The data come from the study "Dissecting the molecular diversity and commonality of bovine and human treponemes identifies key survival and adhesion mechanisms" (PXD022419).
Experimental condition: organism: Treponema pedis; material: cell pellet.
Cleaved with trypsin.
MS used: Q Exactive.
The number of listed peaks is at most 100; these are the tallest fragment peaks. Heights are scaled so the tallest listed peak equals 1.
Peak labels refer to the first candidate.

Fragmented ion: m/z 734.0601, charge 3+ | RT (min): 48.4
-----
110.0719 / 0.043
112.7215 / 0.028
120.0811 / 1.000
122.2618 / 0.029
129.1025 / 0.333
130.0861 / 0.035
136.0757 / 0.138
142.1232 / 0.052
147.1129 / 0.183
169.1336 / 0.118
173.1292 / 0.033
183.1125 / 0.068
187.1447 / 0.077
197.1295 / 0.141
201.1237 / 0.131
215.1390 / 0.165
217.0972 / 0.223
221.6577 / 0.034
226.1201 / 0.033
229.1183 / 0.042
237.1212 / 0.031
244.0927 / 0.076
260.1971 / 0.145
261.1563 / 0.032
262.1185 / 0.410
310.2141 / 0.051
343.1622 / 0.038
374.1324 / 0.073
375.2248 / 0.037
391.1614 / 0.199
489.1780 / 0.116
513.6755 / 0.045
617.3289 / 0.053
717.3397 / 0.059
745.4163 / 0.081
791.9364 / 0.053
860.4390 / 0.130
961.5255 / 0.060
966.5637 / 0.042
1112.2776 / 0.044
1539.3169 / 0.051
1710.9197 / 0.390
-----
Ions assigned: y1+ +K at 147.1129 | y2+ +L at 260.1971 | y3+ +D at 375.2248 | y5+ +NQ at 617.3289 | y6+ +K at 745.4163 | y7+ +D at 860.4390 | y14++ at 791.9364 | y16+ +GA at 1710.9197 | b2+ +FN at 262.1185 | b3+ +E at 391.1614 | y1-H2O+ at 129.1025 | y1-NH3+ at 130.0861 | y18-NH3++ at 961.5255 | b3-NH3+ at 374.1324 | int(PV-CO) at 169.1336 | int(PV) at 197.1295 | int(EV-CO) at 201.1237 | int(AGP) at 226.1201 | int(EV) at 229.1183 | int(NE) at 244.0927 | int(NEV) at 343.1622 | Imm-F at 120.0811
Leading candidate: FNEVGAGPVKDLIDKNQDLK
ID confidence: 99%
Could also be: none in contention
Mods: none | Theoretical neutral mass: 2199.1535 Da | Matched intensity: 73% | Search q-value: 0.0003 | Source protein: Oligopeptide ABC transporter substrate-bindingprotein (TPE_2092, S6A4N0) | Residues the ladder does not order: F1-N2, G5-A6, G7-I13, N16-Q17